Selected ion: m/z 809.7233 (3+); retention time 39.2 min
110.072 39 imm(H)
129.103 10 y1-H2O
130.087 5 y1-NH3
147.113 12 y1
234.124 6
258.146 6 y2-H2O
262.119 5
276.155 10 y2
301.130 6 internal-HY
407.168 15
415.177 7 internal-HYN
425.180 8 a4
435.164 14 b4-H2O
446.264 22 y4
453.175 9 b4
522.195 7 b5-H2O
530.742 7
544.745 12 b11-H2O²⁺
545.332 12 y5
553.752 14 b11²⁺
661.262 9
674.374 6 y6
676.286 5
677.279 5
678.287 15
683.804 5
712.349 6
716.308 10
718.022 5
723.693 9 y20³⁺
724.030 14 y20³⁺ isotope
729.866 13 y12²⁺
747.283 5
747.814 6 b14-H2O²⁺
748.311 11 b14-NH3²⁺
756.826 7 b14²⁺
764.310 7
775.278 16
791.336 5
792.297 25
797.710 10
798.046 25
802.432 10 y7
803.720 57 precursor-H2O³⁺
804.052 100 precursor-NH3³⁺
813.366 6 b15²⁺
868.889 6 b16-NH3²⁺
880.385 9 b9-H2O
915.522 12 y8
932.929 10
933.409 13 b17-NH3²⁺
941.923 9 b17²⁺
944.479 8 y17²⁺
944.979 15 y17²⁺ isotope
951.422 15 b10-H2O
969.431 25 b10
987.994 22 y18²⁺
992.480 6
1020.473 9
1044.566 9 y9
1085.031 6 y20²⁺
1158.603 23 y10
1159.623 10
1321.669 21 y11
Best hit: EEGHSSTVAAHYNELQEVGLEK, secure, 99%
Elemental formula: C103H159N29O39; Calculated monoisotopic mass: 2426.1350 Da; Precursor error: +5.4 ppm; Matched intensity: 74%; Bond coverage: 14 of 21; Source protein: mRNA cap guanine-N(7) methyltransferase (RNMT, O43148); Position in protein: 142-163; Taxon: Homo sapiens; Order not fixed by the main ion series: G3-H4, S6-A10, G19-L20

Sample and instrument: The material is from Homo sapiens. The method of fragmentation was HCD.